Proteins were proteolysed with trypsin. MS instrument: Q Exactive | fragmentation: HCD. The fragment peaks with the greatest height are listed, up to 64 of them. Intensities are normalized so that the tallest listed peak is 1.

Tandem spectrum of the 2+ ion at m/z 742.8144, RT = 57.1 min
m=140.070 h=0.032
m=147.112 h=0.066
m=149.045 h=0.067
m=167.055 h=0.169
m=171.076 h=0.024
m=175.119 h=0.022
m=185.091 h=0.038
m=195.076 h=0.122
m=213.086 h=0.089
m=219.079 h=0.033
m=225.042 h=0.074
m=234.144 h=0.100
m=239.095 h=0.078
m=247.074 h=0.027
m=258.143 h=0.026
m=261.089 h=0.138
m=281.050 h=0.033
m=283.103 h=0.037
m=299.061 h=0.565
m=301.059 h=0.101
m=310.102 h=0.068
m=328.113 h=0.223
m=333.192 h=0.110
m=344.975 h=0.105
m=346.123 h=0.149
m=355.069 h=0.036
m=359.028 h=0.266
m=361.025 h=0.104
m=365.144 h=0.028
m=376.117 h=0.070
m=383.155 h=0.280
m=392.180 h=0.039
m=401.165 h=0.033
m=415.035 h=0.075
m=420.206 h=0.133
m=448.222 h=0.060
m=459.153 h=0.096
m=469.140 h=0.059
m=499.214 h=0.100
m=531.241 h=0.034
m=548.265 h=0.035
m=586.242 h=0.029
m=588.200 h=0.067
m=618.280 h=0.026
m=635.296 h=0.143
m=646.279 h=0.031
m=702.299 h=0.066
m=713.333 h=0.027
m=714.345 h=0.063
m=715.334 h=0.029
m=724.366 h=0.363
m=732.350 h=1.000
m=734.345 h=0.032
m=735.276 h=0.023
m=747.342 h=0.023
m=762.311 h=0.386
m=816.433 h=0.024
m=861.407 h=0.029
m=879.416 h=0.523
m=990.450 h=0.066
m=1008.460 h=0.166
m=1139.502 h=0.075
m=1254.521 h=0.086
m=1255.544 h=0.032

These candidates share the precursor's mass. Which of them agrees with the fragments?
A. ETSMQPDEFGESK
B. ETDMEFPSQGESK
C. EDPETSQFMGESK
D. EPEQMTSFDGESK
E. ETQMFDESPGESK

The answer is B. The number of matched b and y ions is 4 for A, 11 for B, 3 for C, 3 for D and 4 for E.

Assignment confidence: 0.99
Fragment annotation:
147.112 → y1
234.144 → y2
420.206 → y4
548.265 → y5
635.296 → y6
732.350 → y7
879.416 → y8
1008.460 → y9
1139.502 → y10
1254.521 → y11
346.123 → b3
531.241 → y5-17
714.345 → y7-18
861.407 → y8-18
990.450 → y9-18
213.086 → b2-18
328.113 → b3-18
459.153 → b4-18
588.200 → b5-18
185.091 → int. PS
219.079 → int. DM-28
247.074 → int. DM
261.089 → int. ME
376.117 → int. DME
499.214 → int. PSQGE
586.242 → int. PSQGES